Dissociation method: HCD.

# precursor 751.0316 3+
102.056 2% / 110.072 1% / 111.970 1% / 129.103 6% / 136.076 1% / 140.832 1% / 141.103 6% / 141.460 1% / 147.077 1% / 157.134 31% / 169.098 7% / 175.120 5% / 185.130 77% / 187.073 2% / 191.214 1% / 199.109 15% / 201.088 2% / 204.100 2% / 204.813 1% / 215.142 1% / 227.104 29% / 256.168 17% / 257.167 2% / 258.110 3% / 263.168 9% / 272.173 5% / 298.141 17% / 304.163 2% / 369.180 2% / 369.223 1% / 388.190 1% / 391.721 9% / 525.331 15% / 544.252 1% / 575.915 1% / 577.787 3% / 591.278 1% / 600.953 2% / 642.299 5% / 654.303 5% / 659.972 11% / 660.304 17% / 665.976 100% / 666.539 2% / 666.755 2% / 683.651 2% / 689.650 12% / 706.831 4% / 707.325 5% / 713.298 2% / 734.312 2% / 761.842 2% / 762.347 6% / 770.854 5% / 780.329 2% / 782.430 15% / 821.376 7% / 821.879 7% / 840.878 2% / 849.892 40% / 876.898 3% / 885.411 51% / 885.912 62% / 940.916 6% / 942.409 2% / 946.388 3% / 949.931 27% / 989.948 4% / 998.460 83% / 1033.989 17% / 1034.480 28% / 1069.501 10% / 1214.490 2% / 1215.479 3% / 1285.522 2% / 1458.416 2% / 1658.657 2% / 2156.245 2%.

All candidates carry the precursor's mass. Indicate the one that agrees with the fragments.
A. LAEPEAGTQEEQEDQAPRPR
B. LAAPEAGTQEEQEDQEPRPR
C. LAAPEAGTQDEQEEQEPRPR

Best fit: B
Count of matched b and y ions: 7 for A, 19 for B and 17 for C.

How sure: almost certain, 99%
Matched peaks: {"102.056": "immonium E", "141.103": "int AP-CO", "157.134": "a2+", "169.098": "int AP", "175.120": "y1+", "185.130": "b2+", "199.109": "int PE-CO", "201.088": "int EA", "227.104": "int PE", "256.168": "b3+", "258.110": "int QE", "263.168": "y4++", "272.173": "y2+", "298.141": "int APE", "369.180": "int AAPE", "391.721": "y6++", "525.331": "y4+", "577.787": "y9++", "642.299": "y10++", "665.976": "y17+++", "689.650": "y18+++", "706.831": "y11++", "761.842": "y12-H2O++", "762.347": "y12-NH3++", "770.854": "y12++", "782.430": "y6+", "821.376": "y13++", "821.879": "y13++ isotope", "840.878": "y14-H2O++", "849.892": "y14++", "876.898": "y15-NH3++", "885.411": "y15++", "885.912": "y15++ isotope", "940.916": "y16-H2O++", "949.931": "y16++", "989.948": "y17-NH3++", "998.460": "y17++", "1033.989": "y18++", "1069.501": "y19++"}